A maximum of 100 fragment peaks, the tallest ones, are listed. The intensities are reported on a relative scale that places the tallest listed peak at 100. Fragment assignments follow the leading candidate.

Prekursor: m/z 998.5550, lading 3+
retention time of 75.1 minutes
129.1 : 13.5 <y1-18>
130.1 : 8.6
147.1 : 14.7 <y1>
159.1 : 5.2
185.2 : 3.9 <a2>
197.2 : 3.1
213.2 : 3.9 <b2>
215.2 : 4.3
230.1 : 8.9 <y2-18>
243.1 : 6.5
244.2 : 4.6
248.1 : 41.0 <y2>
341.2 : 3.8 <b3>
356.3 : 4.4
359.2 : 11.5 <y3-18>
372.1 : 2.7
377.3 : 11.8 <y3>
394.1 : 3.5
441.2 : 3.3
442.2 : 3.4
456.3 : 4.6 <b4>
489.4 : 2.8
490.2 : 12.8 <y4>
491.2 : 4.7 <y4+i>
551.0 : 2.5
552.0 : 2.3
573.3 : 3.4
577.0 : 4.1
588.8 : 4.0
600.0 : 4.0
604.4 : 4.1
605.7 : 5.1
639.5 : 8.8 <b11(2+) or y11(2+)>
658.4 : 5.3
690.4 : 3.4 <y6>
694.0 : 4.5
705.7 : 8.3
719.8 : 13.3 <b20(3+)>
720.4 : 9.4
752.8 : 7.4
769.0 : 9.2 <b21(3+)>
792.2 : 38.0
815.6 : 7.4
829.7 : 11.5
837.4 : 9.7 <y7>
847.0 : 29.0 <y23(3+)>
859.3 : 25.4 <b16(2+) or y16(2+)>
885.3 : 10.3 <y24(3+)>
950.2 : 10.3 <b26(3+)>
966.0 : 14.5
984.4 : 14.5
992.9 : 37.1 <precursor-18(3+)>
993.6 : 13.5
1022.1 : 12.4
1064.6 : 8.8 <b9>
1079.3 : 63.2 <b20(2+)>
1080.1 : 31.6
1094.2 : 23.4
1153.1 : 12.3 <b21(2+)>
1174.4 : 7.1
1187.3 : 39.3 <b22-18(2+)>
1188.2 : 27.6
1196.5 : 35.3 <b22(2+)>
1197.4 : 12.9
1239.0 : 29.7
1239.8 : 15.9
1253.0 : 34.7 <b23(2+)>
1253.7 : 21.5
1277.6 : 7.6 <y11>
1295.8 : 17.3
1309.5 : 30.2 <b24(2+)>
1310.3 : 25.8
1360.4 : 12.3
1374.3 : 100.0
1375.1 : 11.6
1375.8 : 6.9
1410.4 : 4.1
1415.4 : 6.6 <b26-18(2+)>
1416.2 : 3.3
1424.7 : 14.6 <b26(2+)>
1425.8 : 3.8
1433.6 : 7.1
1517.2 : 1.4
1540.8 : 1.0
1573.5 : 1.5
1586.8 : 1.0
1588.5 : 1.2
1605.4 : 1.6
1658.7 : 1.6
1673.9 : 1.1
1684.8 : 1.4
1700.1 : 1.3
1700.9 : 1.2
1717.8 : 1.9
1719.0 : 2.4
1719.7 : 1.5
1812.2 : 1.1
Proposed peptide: VLKDLPRIEGRPGATLPPMDFSILETK [confident]
Modified residues: none
Elemental formula: C135H225N35O39S
Calculated monoisotopic mass: 2992.6420 Da
Explained intensity: 47%
Bonds covered: 12 of 26
Protein: Pyruvate carboxylase (LOC108715122, A0A1L8GCZ4)
Residues: 967-993
Taxon: Xenopus laevis

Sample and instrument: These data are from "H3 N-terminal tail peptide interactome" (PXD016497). Sample origin: Xenopus laevis. The study asks why the histone variant H3.3, and in particular its serine 31, is required for Xenopus gastrulation. Biotinylated H3.3 N-terminal tail peptides (wild type, S31A, phospho-mimic S31D) were used as baits in pull-downs from interphase or mitotic Xenopus egg extracts to identify proteins attracted or repelled by the S31 change. Sample details: material: egg extract; extract: biotinylated H3.3 N-terminal tail peptide pull-down, streptavidin beads. Enzyme: trypsin. MS2 spectra: HCD, acquired on Orbitrap Fusion. MS2 resolution: low (0.5 m/z tolerance).